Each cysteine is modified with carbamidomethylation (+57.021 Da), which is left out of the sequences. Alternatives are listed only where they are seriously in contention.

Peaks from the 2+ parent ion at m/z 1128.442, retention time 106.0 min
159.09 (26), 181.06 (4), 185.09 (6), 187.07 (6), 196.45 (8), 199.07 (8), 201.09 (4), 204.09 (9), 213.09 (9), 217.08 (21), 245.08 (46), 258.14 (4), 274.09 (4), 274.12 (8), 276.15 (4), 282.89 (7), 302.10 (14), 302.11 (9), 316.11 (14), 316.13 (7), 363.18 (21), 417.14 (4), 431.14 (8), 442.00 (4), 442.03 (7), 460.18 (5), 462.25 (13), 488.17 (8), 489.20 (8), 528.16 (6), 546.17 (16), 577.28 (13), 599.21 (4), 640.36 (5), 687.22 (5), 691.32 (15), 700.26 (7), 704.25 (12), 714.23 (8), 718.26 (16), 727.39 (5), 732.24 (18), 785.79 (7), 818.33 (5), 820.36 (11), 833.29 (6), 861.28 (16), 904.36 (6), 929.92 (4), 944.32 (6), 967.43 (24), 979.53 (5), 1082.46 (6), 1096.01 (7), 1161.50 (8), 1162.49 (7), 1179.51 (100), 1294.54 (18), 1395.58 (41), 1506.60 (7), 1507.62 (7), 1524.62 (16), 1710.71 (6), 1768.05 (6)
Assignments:
y2: 276.15
y3: 363.18
y4: 462.25
y5: 577.28
y6: 691.32
y7: 820.36
y8: 967.43
y9: 1082.46
y10: 1179.51
y11: 1294.54
y12: 1395.58
y13: 1524.62
y14: 1710.71
b2: 245.08
b3: 316.11
b4: 431.14
b5: 546.17
b6: 732.24
b7: 861.28
y2-H2O: 258.14
y10-H2O: 1161.50
y10-NH3: 1162.49
y13-H2O: 1506.60
y15-H2O^2: 904.36
b5-H2O: 528.16
b6-H2O: 714.23
b8-H2O: 944.32
a2: 217.08
a6: 704.25
a7: 833.29
internal-DP-CO: 185.09
internal-AD: 187.07
internal-EA: 201.09
internal-DP: 213.09
internal-DW-CO: 274.12
internal-ADD: 302.10
internal-DW: 302.11
internal-WE: 316.13
internal-DDW: 417.14
internal-ADDW: 488.17
internal-PDFE: 489.20
internal-PDFEND: 718.26
immonium W: 159.09
y13-H2O+i: 1507.62
Call: DEADDWETDPDFENDVSEK
Reliability: 99%
Mods: none
Intensity explained: 84%
Bonds covered: 16 of 18
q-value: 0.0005
Protein's organism: Sparus aurata
Termini: one end was not made by the enzyme
Stretches of unproven order: D1-E2, E18-K19

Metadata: Sample from Sparus aurata. Experimental condition: material: skin mucus; treatment: hypoxia. The digest was prepared with trypsin. Mass spectrometer: Q Exactive.